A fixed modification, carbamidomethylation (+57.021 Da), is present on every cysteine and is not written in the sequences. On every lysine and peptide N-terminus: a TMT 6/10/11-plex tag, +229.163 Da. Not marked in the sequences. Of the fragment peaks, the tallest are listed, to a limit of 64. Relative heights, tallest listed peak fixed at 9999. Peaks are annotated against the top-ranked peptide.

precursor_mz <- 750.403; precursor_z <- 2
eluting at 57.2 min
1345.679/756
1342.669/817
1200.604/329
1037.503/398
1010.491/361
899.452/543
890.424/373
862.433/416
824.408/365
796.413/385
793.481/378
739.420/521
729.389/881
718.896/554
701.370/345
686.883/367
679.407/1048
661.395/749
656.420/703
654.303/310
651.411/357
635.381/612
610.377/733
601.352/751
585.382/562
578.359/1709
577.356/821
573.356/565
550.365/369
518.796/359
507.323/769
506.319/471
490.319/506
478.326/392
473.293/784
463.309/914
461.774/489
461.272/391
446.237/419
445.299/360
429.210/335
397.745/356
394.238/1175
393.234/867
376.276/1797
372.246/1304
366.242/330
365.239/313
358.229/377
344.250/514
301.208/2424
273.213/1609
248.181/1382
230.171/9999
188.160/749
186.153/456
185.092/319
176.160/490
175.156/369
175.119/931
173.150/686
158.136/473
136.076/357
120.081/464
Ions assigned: 120.081 -> imm F, 230.171 -> whole tag, 273.213 -> a1, 301.208 -> b1, 344.250 -> a2, 372.246 -> b2, 376.276 -> y1, 445.299 -> a3, 463.309 -> y2, 473.293 -> b3, 573.356 -> a4, 601.352 -> b4, 610.377 -> y3, 739.420 -> y4, 862.433 -> a6, 890.424 -> b6, 899.452 -> y5, 1010.491 -> y6-NH3, 1037.503 -> b7
Interpretation: AATQCEFSK
Conf.: firm, 99%
Molecular formula: C59[13C]8H108N14[15N]2O20S
Intensity explained: 49%
Cleavages seen: 8 of 8
Order not shown by the fragments: none

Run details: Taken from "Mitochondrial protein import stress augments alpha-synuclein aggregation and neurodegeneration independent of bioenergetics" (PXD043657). The sample material stems from Mus musculus. The sample: material: spinal cord, Triton X-100 insoluble fraction; extract: 0.5% Triton X-100 insoluble fraction. Digestion: trypsin. The measurements were made on Orbitrap Fusion Lumos.